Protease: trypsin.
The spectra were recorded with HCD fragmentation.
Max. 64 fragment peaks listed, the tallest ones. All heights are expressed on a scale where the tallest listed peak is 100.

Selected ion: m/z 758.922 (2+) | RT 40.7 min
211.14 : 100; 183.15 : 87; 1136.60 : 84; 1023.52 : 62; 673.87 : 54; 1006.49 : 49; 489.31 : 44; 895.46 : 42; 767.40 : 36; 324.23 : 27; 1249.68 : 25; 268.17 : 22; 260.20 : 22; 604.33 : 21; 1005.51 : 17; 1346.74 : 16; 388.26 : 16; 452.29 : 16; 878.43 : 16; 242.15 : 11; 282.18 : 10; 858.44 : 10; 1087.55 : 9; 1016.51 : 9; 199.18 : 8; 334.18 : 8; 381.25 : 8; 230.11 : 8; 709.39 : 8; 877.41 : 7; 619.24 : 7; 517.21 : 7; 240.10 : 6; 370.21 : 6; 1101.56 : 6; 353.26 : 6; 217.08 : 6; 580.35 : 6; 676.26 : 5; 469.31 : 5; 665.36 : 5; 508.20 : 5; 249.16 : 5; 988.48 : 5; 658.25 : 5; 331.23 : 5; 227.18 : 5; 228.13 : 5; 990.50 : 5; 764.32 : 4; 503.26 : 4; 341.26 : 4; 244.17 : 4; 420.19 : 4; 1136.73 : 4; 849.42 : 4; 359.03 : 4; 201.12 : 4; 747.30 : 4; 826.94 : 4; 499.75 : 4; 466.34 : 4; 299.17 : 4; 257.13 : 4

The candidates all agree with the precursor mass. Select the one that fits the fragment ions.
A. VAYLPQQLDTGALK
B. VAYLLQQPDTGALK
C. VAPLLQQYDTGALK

C
For the b and y ions, the match counts are 9 for A, 9 for B and 15 for C.

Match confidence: near certain
Marked peaks:
- internal PL-28, 183.15
- internal LL-28, 199.18
- internal PL, 211.14
- internal DT, 217.08
- internal LL, 227.18
- internal TGA, 230.11
- internal LQ, 242.15
- internal QQ, 257.13
- y2, 260.20
- b3, 268.17
- internal APL, 282.18
- internal PLL, 324.23
- y3, 331.23
- a4, 353.26
- internal LQQ, 370.21
- b4, 381.25
- y4, 388.26
- internal QQY, 420.19
- internal PLLQ, 452.29
- y5, 489.31
- y9-18^2, 503.26
- internal QYDT, 508.20
- internal PLLQQ, 580.35
- y6, 604.33
- y12-17^2, 665.36
- y12^2, 673.87
- y13^2, 709.39
- y7, 767.40
- y8-17, 878.43
- y8, 895.46
- y9-18, 1005.51
- y9-17, 1006.49
- y9, 1023.52
- y10, 1136.60
- y11, 1249.68
- y12, 1346.74